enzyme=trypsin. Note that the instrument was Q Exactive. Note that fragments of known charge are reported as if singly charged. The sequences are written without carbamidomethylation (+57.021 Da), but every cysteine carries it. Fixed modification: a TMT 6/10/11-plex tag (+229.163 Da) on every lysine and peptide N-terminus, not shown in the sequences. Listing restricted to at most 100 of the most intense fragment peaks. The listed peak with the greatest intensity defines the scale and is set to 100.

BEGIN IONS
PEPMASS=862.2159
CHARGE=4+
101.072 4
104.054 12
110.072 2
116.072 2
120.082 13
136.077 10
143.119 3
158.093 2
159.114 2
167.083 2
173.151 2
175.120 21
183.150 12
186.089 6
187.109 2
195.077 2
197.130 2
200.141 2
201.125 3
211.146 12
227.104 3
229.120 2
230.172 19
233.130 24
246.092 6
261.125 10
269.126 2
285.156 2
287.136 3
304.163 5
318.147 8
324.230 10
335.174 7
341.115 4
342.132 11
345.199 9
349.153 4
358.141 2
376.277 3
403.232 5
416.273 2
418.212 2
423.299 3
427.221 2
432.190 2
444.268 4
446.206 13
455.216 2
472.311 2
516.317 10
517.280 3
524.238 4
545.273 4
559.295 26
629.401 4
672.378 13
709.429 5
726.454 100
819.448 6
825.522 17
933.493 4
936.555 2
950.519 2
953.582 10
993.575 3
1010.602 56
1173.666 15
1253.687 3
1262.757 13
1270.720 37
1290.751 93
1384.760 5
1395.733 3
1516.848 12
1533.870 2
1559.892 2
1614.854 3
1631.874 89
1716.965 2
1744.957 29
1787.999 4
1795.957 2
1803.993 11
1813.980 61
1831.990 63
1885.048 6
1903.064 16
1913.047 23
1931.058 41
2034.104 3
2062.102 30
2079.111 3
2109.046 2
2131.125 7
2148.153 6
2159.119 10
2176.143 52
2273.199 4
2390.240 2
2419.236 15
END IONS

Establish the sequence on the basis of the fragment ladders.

For the precursor at m/z 862.2159 in charge state 4+, the neutral mass is 3444.834 Da.

Beginning at water plus a proton (19.018), read the y ions from the C-terminus:
y1 175.120: +156.102 = R
y2 304.163: +129.043 = E
y3 403.232: +99.069 = V
y4 516.317: +113.085 = L/I
y5 629.401: +113.084 = L/I
y6 726.454: +97.053 = P
y7 825.522: +99.068 = V
y8 953.582: +128.060 = Q
y9 1010.602: +57.020 = G
y10 1173.666: +163.064 = Y
y11 1270.720: +97.054 = P
y12 1384.760: +114.040 = N
From the final y ion to the whole peptide (MH+): 2061.08 = a stretch of undetermined residues

Beginning at a proton (1.007), read the b ions from the N-terminus:
b1 345.199: +344.192 = D with the terminal +229.16
b2 444.268: +99.069 = V
b3 559.295: +115.027 = D
b4 672.378: +113.083 = L/I
b5 819.448: +147.070 = F
b6 933.493: +114.045 = N
b7 1290.751: +357.258 = K(+229.16)
b9 1516.848: +226.097 = a gap (could be E + P, in either order)
b10 1631.874: +115.026 = D
b11 1744.957: +113.083 = L/I
b12 1831.990: +87.033 = S
b13 1931.058: +99.068 = V
b14 2062.102: +131.044 = M
b15 2176.143: +114.041 = N
b16 2273.199: +97.056 = P

That gives DVDLFNK<226.097>DLSVMNPYGQVPLLVER; these steps do not settle the rest. I and L are not distinguished.

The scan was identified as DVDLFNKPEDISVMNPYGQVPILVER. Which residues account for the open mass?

226.097: PE, 226.095 by calculation
Its calculated mass is 3444.837 Da, and the precursor gives 3444.834.

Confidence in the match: 0.99
Peaks accounted for: 101.072 imm(Q), 104.054 imm(M), 120.082 imm(F), 136.077 imm(Y), 158.093 y_1-17, 159.114 internal-SV-28, 175.120 y_1, 183.150 internal-PI-28, 186.089 internal-GQ, 187.109 internal-SV, 197.130 internal-VP, 201.125 internal-IS, 211.146 internal-PI, 227.104 internal-PE, 229.120 internal-DL, 230.172 whole tag, 233.130 internal-PY-28, 246.092 internal-MN, 261.125 internal-PY, 285.156 internal-GQV, 287.136 y_2-17, 304.163 y_2, 318.147 internal-SVM, 324.230 internal-PIL, 342.132 internal-PED, 345.199 b_1, 349.153 internal-YGQ, 403.232 y_3, 416.273 a_2, 423.299 internal-VPIL, 432.190 internal-SVMN, 444.268 b_2, 446.206 internal-PYGQ, 455.216 internal-PEDI, 472.311 internal-NK, 516.317 y_4, 545.273 internal-PYGQV, 559.295 b_3, 629.401 y_5, 672.378 b_4, 709.429 y_6-17, 726.454 y_6, 819.448 b_5, 825.522 y_7, 933.493 b_6, 936.555 y_8-17, 953.582 y_8, 993.575 y_9-17, 1010.602 y_9, 1173.666 y_10, 1253.687 y_11-17, 1262.757 a_7, 1270.720 y_11, 1290.751 b_7, 1384.760 y_12, 1516.848 b_9, 1631.874 b_10, 1716.965 a_11, 1744.957 b_11, 1803.993 a_12, 1813.980 b_12-18, 1831.990 b_12, 1903.064 a_13, 1913.047 b_13-18, 1931.058 b_13, 2034.104 a_14, 2062.102 b_14, 2148.153 a_15, 2159.119 b_15-17, 2176.143 b_15, 2273.199 b_16, 2419.236 b_17-17